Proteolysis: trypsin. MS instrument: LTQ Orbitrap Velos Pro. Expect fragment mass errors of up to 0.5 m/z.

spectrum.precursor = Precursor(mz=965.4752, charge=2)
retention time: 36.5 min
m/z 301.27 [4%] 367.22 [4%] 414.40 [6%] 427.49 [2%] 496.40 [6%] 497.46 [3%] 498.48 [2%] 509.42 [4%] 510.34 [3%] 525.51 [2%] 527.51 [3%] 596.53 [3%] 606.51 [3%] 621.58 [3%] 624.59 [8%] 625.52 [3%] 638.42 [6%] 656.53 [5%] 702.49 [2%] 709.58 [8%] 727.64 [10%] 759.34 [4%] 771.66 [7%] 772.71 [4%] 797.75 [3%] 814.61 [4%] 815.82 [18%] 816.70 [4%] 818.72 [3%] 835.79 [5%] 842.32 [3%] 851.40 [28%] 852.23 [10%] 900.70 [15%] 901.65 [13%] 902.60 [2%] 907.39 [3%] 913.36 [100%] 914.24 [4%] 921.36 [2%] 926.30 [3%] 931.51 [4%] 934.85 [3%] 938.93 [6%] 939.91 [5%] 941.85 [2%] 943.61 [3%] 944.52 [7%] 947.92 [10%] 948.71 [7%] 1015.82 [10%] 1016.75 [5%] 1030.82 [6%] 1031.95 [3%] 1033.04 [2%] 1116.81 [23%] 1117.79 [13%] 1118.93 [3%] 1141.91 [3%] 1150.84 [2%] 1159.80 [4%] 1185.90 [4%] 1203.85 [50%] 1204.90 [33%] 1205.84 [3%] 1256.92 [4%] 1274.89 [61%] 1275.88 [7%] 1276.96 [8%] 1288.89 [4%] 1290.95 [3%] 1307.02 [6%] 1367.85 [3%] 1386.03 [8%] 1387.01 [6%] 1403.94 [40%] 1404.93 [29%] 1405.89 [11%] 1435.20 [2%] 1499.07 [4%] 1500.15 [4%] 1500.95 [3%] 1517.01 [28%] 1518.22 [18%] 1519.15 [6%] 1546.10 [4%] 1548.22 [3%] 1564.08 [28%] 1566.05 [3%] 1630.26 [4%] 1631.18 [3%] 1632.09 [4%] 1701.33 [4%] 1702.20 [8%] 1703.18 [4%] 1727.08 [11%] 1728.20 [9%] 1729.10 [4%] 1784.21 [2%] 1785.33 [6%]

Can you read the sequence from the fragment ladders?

With m/z 965.4752 and charge 2+, the precursor has a neutral mass of 1928.936 Da.

Stepping through the y ions from the C-terminus, beginning from water plus a proton (19.018):
y ion 496.40: +477.38 = an open gap
y ion 624.59: +128.19 = K/Q
y ion 771.66: +147.07 = F
y ion 900.70: +129.04 = E
y ion 1015.82: +115.12 = D
y ion 1116.81: +100.99 = T
y ion 1203.85: +87.04 = S
y ion 1274.89: +71.04 = A
y ion 1403.94: +129.05 = E
y ion 1517.01: +113.07 = L/I
Delta mass, final y ion to intact peptide (MH+): 412.93 = an open gap

Reading from the N-terminal end, the b series starts at a proton (1.007):
b ion 527.51: +526.50 = an open gap
b ion 656.53: +129.02 = E
b ion 727.64: +71.11 = A
b ion 814.61: +86.97 = S
b ion 1030.82: +216.21 = a gap that could be D + T, or E + S
b ion 1159.80: +128.98 = E
b ion 1307.02: +147.22 = F
b ion 1564.08: +257.06 = a gap that could be A + W, or C(+57.02) + P, or E + K/Q, or R + T
b ion 1727.08: +163.00 = Y
b ion 1784.21: +57.13 = G
MH+ - H2O - last b ion: 127.72 = K/Q

Between the cleavages of b 1564.08 and y 496.40, by the precursor mass: 129.53 = E

Partial sequence: [gap 412.93]LEASTDEF(K/Q)EYG(K/Q). Mass does not tell L from I, so L stands for either.

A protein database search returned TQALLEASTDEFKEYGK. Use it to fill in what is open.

412.93: TQAL, 413.227 by calculation
The whole peptide comes to 1928.937 Da, against 1928.936 measured.

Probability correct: 99%
Peak annotations: y4 = 496.40, y5 = 624.59, y6 = 771.66, y7 = 900.70, y8 = 1015.82, y9 = 1116.81, y10 = 1203.85, y11 = 1274.89, y12 = 1403.94, y13 = 1517.01, y14++ = 815.82, y15++ = 851.40, b5 = 527.51, b6 = 656.53, b7 = 727.64, b8 = 814.61, b10 = 1030.82, b11 = 1159.80, b12 = 1307.02, b14 = 1564.08, b15 = 1727.08, b16 = 1784.21, y5-H2O = 606.51, y10-H2O = 1185.90, y11-H2O = 1256.92, y13-H2O = 1499.07, b7-H2O = 709.58, b8-NH3 = 797.75, b12-H2O = 1288.89, b14-H2O = 1546.10, y4 isotope = 497.46, y5 isotope = 625.52, y6 isotope = 772.71, y8 isotope = 1016.75, b10 isotope = 1031.95, y9 isotope = 1117.79, y10 isotope = 1204.90, y11 isotope = 1275.88, y12 isotope = 1404.93, y13-H2O isotope = 1500.15, b15 isotope = 1728.20